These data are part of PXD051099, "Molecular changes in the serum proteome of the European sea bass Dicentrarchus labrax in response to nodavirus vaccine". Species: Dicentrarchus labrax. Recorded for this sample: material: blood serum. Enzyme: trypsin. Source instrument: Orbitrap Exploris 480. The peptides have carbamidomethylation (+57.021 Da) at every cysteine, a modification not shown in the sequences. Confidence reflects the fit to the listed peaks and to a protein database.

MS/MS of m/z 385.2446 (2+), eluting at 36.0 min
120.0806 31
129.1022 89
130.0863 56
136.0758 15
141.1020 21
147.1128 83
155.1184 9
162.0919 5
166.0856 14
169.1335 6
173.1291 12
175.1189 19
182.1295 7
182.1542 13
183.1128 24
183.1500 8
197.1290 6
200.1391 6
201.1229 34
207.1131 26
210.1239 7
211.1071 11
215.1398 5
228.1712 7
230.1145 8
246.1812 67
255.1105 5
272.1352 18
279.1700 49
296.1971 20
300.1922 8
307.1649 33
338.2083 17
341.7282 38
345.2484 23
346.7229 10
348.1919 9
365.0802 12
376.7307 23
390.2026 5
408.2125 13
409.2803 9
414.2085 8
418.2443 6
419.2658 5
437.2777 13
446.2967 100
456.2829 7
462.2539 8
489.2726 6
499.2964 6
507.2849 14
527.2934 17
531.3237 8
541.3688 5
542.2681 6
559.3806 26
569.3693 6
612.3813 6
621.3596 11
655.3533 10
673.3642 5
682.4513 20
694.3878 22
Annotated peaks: 129.10 -> y1-H2O, 130.09 -> y1-NH3, 147.11 -> y1, 173.13 -> int(TV-CO), 183.11 -> a2, 201.12 -> int(TV), 211.11 -> b2, 215.14 -> y4-NH3^2, 228.17 -> y2-H2O, 246.18 -> y2, 296.20 -> a3, 300.19 -> int(TVV), 307.16 -> b3-NH3, 345.25 -> y3, 376.73 -> precursor-NH3^2, 408.21 -> b4-NH3, 446.30 -> y4, 507.28 -> b5-NH3, 541.37 -> y5-H2O, 559.38 -> y5
First choice: N[Ammonia-loss]IITVVK (confidence 0.75) / something unlisted (confidence 0.25)
Neutral mass: 768.475 Da